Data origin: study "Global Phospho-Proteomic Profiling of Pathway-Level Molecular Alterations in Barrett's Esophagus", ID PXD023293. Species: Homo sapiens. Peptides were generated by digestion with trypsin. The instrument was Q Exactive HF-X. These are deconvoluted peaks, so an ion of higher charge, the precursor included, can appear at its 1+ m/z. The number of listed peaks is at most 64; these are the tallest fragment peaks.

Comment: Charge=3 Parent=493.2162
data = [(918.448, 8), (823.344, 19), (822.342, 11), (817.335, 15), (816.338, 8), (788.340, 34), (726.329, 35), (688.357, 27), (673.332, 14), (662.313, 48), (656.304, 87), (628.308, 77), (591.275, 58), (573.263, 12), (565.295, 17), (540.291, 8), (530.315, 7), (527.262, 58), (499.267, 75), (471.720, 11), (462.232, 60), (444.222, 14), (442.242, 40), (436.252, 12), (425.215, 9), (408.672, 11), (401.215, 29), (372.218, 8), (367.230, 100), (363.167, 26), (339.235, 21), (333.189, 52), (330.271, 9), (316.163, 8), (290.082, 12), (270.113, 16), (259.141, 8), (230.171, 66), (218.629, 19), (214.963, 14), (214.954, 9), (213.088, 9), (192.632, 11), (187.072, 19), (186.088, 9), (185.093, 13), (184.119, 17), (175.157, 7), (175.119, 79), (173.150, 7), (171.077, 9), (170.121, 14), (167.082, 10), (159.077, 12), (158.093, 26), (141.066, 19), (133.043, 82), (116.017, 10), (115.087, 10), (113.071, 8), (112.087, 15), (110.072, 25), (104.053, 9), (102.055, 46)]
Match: (+229.16)-HC(+57.02)EC(+57.02)AEEGTR (prob. 0.99)
Monoisotopic mass: 1476.6289 Da; Precursor mass error: -1.4 ppm; Matched intensity: 71%; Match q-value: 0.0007; Organism: Homo sapiens; Order not fixed by the main ion series: G8-T9
Peak labels:
  102.055 imm. E
  110.072 imm. H
  112.087 imm. R-NH3
  133.043 imm. C(cam)
  141.066 internal GT-H2O
  158.093 y(1)-NH3
  159.077 internal GT
  175.119 y(1)
  184.119 b(1)^2+
  187.072 internal EG
  230.171 whole tag
  259.141 y(2)-NH3
  290.082 internal C(+57.02)E
  316.163 y(3)-NH3
  333.189 y(3)
  339.235 a(1)
  367.230 b(1)
  408.672 b(4)^2+
  444.222 y(4)-H2O
  462.232 y(4)
  499.267 a(2)
  527.262 b(2)
  573.263 y(5)-H2O
  591.275 y(5)
  628.308 a(3)
  656.304 b(3)
  662.313 y(6)
  788.340 a(4)
  816.338 b(4)
  822.342 y(7)